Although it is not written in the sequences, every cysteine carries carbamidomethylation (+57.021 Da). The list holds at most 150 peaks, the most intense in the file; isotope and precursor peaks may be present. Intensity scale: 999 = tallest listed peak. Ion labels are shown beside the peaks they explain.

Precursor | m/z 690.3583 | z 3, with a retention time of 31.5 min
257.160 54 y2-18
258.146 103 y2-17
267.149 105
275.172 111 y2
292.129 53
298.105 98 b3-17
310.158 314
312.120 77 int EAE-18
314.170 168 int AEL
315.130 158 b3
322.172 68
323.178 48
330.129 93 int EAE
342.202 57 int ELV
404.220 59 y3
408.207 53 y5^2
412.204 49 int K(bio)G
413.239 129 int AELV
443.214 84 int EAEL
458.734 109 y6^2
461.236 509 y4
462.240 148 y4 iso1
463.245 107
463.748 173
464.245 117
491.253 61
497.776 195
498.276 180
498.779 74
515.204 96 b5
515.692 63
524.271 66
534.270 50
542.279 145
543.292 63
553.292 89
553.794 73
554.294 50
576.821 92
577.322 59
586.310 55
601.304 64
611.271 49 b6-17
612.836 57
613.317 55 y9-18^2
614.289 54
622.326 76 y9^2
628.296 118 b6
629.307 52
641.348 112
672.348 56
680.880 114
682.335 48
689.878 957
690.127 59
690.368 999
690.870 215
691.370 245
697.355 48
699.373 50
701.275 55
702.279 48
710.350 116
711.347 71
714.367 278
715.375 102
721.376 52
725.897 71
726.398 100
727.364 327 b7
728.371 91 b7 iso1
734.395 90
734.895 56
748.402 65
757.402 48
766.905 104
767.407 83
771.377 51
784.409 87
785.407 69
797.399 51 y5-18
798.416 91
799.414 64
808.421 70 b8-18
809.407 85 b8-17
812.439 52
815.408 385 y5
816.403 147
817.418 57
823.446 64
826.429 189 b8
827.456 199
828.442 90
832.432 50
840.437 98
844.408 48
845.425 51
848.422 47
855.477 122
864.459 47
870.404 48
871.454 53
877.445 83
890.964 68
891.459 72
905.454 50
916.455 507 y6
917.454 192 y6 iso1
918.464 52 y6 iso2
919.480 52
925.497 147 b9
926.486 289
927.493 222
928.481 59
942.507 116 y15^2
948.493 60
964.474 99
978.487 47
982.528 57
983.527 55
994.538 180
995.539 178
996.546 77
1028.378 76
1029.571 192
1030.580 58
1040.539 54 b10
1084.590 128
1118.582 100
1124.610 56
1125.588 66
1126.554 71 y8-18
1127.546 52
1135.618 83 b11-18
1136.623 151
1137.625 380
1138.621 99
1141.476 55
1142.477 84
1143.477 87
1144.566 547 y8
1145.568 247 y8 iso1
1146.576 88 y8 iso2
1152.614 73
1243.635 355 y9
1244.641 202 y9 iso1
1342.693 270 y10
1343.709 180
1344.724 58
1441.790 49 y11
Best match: GQEAELVVVDLTK(bio)GEQK (very likely, 90%)
Molecular formula: C89H149N23O31S | Calculated mass: 2068.0511 Da | Error: +1.0 ppm | Intensity explained: 36% | Cleavages seen: 13 of 16 | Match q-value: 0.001 | Source protein: glutathione transferase (MXAN_1427, Q1DCD9) | Taxon: Myxococcus xanthus | Neutral mass: 2068.053 Da | Order taken from the database: G1-Q2, A4-E5, Q16-K17

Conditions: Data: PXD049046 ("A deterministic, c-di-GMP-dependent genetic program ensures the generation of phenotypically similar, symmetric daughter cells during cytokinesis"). Species: Myxococcus xanthus. Sample conditions: material: cells; treatment: biotin 100 µM and cephalexin 35 µg/ml; time: 4 h; medium: 1% CTT liquid medium; extract: streptavidin enrichment of biotinylated proteins, on-bead tryptic digest. Proteins were digested with trypsin. MS/MS on Orbitrap Exploris 480, fragmentation by HCD.